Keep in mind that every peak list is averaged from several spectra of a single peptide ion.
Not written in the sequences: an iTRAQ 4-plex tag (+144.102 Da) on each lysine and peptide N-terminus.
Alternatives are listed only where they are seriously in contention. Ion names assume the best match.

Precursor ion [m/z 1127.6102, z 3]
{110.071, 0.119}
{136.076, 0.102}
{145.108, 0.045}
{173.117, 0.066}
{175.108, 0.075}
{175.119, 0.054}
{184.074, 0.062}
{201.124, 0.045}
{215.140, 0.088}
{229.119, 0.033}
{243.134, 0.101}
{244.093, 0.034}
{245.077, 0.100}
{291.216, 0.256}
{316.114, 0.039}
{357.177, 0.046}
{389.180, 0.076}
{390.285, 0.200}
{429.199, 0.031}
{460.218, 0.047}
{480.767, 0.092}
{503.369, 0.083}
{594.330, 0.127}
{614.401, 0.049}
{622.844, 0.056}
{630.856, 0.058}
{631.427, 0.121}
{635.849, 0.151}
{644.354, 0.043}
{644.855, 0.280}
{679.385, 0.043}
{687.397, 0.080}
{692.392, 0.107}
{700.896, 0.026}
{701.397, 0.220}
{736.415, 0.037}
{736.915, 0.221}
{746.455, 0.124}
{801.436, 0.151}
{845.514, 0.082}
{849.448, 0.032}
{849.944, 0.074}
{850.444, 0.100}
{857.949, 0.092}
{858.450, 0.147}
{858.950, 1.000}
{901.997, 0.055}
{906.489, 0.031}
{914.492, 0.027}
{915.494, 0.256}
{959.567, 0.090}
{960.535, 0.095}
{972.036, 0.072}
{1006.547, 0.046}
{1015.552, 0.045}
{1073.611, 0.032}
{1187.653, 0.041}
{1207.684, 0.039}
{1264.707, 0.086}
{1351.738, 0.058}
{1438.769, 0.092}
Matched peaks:
291.216 y(1) +K
390.285 y(2) +V
503.369 y(3) +I
631.427 y(4) +Q
746.455 y(5) +D
959.567 y(7) +NV
1207.684 y(9) +TF
1264.707 y(10) +G
1351.738 y(11) +S
1438.769 y(12) +S
389.180 b(2) +ED
460.218 b(3) +A
960.535 b(6) +LKD
480.767 b(6)++
1073.611 b(7) +L
1187.653 b(8) +N
594.330 b(8)++
644.855 b(9)++ +T
701.397 b(10)++ +L
736.915 b(11)++ +A
801.436 b(12)++ +E
858.950 b(13)++ +D
915.494 b(14)++ +L
972.036 b(15)++ +L
1015.552 b(16)++ +S
614.401 y(4)-NH3
635.849 b(9)-H2O++
692.392 b(10)-H2O++
849.944 b(13)-H2O++
850.444 b(13)-NH3++
906.489 b(14)-H2O++
1006.547 b(16)-H2O++
201.124 internal LS
215.140 internal TL
229.119 internal DL
244.093 internal DQ
245.077 internal ED
316.114 internal AED
357.177 internal DQI
429.199 internal LAED
145.108 intact tag
Peptide call: EDALKDLNTLAEDLLSSGTFNVDQIVK
Probability correct: 99%
Elemental formula: C140[13C]9H246N35[15N]3O50
Intensity explained: 78%
Backbone bonds with an ion: 21 of 26
Stretches of unproven order: E1-D2, L4-D6, T19-F20, N21-V22

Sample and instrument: The specimen is from Plasmodium falciparum. Peptide fragmentation: HCD.